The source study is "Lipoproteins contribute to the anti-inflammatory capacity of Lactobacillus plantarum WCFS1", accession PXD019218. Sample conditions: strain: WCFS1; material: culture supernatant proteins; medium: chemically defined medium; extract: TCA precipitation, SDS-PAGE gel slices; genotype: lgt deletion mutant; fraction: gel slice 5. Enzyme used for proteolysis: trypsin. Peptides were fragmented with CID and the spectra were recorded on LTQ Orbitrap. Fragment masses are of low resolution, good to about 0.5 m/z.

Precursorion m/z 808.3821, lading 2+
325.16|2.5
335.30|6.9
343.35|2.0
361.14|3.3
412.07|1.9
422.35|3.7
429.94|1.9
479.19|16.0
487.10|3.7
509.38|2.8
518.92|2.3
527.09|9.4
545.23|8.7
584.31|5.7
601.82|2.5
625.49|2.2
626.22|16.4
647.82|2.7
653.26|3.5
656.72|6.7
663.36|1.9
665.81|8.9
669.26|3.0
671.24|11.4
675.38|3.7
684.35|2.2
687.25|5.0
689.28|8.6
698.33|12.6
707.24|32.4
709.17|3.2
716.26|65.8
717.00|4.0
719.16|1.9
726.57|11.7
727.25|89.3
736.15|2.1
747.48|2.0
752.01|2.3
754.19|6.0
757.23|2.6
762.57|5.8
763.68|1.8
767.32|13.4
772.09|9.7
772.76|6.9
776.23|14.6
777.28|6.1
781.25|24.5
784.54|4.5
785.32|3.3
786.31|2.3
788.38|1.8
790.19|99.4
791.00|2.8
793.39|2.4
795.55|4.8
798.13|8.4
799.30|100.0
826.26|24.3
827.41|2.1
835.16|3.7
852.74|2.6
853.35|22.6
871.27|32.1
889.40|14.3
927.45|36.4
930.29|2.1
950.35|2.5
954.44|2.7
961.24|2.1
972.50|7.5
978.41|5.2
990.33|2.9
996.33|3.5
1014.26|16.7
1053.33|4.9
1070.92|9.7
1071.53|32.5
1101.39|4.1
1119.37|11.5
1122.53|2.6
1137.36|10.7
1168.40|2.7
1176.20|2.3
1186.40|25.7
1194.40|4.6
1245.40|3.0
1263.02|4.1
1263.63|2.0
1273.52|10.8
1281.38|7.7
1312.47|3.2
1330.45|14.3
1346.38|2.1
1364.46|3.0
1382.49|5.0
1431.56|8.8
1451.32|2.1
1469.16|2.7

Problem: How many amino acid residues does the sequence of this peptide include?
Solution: The peptide is 17 residues long.

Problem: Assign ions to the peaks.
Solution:
  325.16 b4-18
  335.30 y3
  412.07 b5-18
  422.35 y4
  479.19 y5
  527.09 b6-18
  545.23 b6
  584.31 b7-18
  626.22 y6
  665.81 y14^2
  671.24 b8-18
  689.28 b8
  707.24 y15-18^2
  709.17 y7-18
  716.26 y15^2
  727.25 y7
  790.19 b9
  791.00 b9 13C
  799.30 prec-18^2
  826.26 y8
  827.41 y8 13C
  871.27 b10-18
  889.40 b10
  927.45 y9
  972.50 b11-18
  990.33 b11
  996.33 y10-18
  1014.26 y10
  1053.33 y11-18
  1071.53 y11
  1119.37 b12-18
  1137.36 b12
  1168.40 y12-18
  1186.40 y12
  1194.40 b13
  1273.52 y13
  1281.38 b14
  1312.47 y14-18
  1330.45 y14
  1364.46 b15-18
  1382.49 b15
  1431.56 y15

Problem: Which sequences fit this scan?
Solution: ALTGSDGSTVTM(ox)GSTSK (99%)

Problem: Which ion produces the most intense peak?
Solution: The ion observed at m/z 799.30 is prec-18^2. It represents the whole peptide after loss of water.

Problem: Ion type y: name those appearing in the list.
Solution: y3, y4, y5, y6, y7, y8, y9, y10, y11, y12, y13, y14 and y15.

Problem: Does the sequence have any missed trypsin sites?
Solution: The peptide contains none.

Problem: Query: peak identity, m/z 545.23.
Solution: Ion: b6. m/z: 545.23. Corresponds to the first 6 residues (ALTGSD), charge 1+.